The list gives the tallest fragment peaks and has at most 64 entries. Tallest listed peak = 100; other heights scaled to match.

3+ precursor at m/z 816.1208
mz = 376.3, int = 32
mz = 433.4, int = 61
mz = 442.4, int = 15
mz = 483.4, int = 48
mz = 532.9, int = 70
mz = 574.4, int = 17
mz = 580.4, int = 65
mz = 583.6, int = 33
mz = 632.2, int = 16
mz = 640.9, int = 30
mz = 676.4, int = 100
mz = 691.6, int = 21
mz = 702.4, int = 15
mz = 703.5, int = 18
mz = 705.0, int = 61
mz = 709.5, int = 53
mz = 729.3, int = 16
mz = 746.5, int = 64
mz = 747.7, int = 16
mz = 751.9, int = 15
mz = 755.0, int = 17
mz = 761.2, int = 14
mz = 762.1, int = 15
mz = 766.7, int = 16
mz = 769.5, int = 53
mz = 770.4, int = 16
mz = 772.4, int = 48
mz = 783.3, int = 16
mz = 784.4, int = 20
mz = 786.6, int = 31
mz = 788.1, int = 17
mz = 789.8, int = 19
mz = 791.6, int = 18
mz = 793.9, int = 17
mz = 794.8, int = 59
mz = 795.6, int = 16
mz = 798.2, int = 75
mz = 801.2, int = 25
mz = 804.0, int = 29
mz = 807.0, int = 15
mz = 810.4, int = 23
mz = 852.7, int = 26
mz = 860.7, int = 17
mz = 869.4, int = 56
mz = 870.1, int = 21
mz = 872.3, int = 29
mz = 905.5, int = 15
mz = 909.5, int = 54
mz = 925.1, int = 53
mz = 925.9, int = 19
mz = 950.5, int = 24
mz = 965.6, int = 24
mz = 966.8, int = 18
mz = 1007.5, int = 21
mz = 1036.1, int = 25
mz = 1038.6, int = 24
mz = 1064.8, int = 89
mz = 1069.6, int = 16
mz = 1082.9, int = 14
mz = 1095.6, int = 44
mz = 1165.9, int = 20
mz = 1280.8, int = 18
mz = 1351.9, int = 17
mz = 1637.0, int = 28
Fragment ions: y1 376.3, y2 433.4, b2 442.4, b7²⁺ 483.4, b8²⁺ 532.9, b9-H2O²⁺ 574.4, y3 580.4, b9²⁺ 583.6, b10²⁺ 640.9, b11²⁺ 676.4, b12²⁺ 705.0, y4 709.5, b13²⁺ 769.5, y13²⁺ 798.2, b6 852.7, b15-H2O²⁺ 860.7, b15²⁺ 869.4, y6 909.5, b16-H2O²⁺ 925.1, b7 965.6, b17²⁺ 1007.5, b18²⁺ 1036.1, y7 1038.6, b8 1064.8, y8 1095.6, b9 1165.9, b10 1280.8, b11 1351.9, b14 1637.0
Putative peptide: [TMT6plex]-VLPLEALVTDAGEVTEM[Oxidation]GK[TMT6plex] [very strong, 99%]
Elemental formula: C102[13C]8H186N22[15N]2O35S | Theoretical neutral mass: 2445.3442 Da | Backbone bonds with an ion: 14 of 18 | From protein: Stalled ribosome sensor GCN1 (Gcn1, E9PVA8) | Protein positions: 617-635 | Precursor neutral mass: 2445.341 Da

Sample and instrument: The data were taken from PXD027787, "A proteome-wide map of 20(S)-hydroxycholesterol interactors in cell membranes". Derived from Mus musculus. Sample details: strain: NIH3T3; material: cell lysate; extract: biotinylated 20(S)-hydroxycholesterol probe pulldown; method: TMT6plex labelling, real-time search. The digesting enzyme was trypsin. The experiment used CID for fragmentation. Expect fragment mass errors of up to 0.5 m/z.